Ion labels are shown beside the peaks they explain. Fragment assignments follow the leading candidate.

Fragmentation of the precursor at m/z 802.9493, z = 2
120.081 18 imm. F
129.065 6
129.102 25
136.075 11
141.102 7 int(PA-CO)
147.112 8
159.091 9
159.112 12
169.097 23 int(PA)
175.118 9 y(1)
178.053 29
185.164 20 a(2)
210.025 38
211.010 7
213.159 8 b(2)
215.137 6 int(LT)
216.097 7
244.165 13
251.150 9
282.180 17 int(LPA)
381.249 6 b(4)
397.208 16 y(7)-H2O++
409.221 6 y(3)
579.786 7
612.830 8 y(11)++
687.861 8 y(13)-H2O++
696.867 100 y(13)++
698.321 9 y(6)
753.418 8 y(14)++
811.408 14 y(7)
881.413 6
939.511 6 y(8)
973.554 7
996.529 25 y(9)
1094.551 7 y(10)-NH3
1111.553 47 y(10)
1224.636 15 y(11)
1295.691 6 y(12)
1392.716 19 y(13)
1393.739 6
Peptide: VLPALN(+0.98)GKLTGMSFR
Probability: 99%
Alternatives: none found
Calculated mass: 1603.8756 Da
Precursor mass error: +5.3 ppm
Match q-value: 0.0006
Precursor neutral mass: 1603.884 Da

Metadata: The sample derives from Arabidopsis thaliana. The sample was digested using trypsin.